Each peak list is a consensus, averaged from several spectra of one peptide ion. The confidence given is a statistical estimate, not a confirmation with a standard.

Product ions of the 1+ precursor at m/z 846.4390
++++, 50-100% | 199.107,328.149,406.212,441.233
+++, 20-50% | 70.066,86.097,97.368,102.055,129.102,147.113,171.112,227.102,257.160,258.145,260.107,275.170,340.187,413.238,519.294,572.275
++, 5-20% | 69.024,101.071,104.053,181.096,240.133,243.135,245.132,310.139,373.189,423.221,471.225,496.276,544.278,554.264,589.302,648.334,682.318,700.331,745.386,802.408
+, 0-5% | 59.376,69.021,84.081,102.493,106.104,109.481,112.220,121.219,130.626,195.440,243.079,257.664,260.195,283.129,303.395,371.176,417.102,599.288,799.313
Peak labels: 147.113 [y1] | 275.170 [y2] | 406.212 [y3] | 519.294 [y4] | 648.334 [y5] | 745.386 [y6] | 199.107 [b2] | 328.149 [b3] | 441.233 [b4] | 572.275 [b5] | 700.331 [b6] | 129.102 [y1-H2O] | 257.160 [y2-H2O] | 423.221 [b4-H2O] | 554.264 [b5-H2O] | 682.318 [b6-H2O] | 171.112 [a2] | 413.238 [a4] | 544.278 [a5] | 227.102 [PE internal] | 243.135 [EL internal] | 245.132 [LM internal] | 260.107 [MQ internal] | 340.187 [PEL internal] | 373.189 [LMQ internal] | 471.225 [PELM internal] | 599.288 [PELMQ internal] | 70.066 [Imm-P] | 84.081 [Imm-K-NH3] | 86.097 [Imm-L/I] | 101.071 [Imm-Q] | 102.055 [Imm-E] | 104.053 [Imm-M]
Best match: TPELMQK
Posterior probability: 99%
Alternatives: none
Mods: none
Theoretical neutral mass: 845.4317 Da
Matched intensity: 83%
Protein: Fumarate reductase flavoprotein subunit (frdA, P00363)
Protein positions: 469-475
Order taken from the database: none

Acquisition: Sample origin: Escherichia coli. Fragmentation was carried out by HCD.